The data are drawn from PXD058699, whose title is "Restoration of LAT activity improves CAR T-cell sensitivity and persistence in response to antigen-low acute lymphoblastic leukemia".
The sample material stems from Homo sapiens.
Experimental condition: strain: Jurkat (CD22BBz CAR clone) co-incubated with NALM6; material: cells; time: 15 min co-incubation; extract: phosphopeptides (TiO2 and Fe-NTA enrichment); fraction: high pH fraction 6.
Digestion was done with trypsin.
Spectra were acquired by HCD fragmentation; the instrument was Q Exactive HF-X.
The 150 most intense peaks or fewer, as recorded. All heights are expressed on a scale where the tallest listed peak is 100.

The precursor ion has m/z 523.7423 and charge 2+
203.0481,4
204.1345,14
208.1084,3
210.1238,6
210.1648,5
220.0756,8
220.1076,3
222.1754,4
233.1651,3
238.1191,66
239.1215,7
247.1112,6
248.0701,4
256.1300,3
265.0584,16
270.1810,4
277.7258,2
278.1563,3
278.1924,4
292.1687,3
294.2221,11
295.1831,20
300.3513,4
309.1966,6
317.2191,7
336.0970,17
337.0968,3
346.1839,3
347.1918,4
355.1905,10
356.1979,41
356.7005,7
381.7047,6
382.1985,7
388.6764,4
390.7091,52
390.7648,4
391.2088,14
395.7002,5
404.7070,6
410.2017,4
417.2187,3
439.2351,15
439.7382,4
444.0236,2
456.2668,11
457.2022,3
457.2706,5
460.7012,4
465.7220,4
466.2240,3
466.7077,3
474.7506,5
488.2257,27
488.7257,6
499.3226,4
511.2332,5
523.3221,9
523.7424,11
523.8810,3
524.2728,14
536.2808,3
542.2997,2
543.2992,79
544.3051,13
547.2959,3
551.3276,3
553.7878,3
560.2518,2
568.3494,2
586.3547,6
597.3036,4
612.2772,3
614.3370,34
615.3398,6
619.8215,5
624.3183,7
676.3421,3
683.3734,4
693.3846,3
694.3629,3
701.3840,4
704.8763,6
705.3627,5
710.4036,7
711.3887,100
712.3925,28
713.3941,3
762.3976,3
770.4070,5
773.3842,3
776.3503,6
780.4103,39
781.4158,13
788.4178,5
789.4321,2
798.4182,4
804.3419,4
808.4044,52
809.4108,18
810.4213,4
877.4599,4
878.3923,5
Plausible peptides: {"APS[Phospho]PASFQR[Label:13C(6)]": 0.99}
Modified residues: phosphorylation on S3 and a heavy SILAC label on R9 | Molecular formula: C36[13C]6H66N13O16P | Monoisotopic mass: 1045.4689 Da | Precursor error: +1.1 ppm | Explained intensity: 60% | Cleavages seen: 7 of 8 | Source protein: AT-rich interactive domain-containing protein 1B (ARID1B, Q8NFD5) | Residues: 1623-1631 | Taxon: Homo sapiens | Observed mass: 1045.470 Da | Stretches of unproven order: Q8-R9
Fragment assignments:
b3-H3PO4	238.1191
b3-H3PO4+i	239.1215
PAS internal	256.1300
PS[Phospho] internal	265.0584
y2-NH3	292.1687
y2	309.1966
b3	336.0970
b3+i	337.0968
y6-H2O²⁺	347.1918
y6²⁺	356.1979
y6²⁺+i	356.7005
y7-H3PO4²⁺	390.7091
y7-H3PO4²⁺+i	391.2088
y3	456.2668
y3+i	457.2706
prec-H3PO4²⁺	474.7506
y8²⁺	488.2257
y8²⁺+i	488.7257
prec²⁺	523.7424
y4	543.2992
y4+i	544.3051
y5	614.3370
y5+i	615.3398
y6-H2O	693.3846
y6-NH3	694.3629
y6	711.3887
y6+i	712.3925
y6+2i	713.3941
y7-H3PO4	780.4103
y7-H3PO4+i	781.4158
y8-H3PO4	877.4599
y7	878.3923